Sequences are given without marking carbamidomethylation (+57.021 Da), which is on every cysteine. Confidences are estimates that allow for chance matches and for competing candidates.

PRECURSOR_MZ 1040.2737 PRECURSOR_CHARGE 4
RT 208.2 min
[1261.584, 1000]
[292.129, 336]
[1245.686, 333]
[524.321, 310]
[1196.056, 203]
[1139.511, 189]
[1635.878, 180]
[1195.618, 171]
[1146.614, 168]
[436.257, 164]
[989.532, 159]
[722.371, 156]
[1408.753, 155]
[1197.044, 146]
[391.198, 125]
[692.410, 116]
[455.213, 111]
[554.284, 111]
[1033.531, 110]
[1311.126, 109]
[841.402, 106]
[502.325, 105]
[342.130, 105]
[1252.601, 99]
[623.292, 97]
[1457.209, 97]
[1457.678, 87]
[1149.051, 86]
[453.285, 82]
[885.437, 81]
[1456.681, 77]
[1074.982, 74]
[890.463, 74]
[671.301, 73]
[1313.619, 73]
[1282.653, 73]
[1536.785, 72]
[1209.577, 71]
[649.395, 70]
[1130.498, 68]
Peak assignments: YQ internal 292.129, PDE internal 342.130, VYQ internal 391.198, PGLPA internal 436.257, PDEL internal 455.213, y4 502.325, b6 524.321, PDELV internal 554.284, y5 649.395, PQSTQE internal 671.301, b8 692.410, y23(3+) 841.402, b11 1033.531, b12 1146.614, y21(2+) 1149.051, y10 1209.577, b13 1245.686, y23-18(2+) 1252.601, y23(2+) 1261.584, y24(2+) 1311.126, b14 1408.753, y26(2+) 1456.681, b15 1536.785, b16 1635.878
Putative IDs:
- AGKPGLPAPDELVYQVPQSTQEVSGAGRDGECDVFKEIL via the M+1 peak 0.90
PTMs: only the fixed ones; Calculated monoisotopic mass: 4156.0423 Da; Explained intensity: 70%; Backbone bonds with an ion: 12 of 38; Residues whose order the peaks leave open: A1-L6, P7-A8, P9-E11, P17-Q18, S19-D29, G30-V34, K36-L39

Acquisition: The specimen is from Homo sapiens. Fragmented by HCD.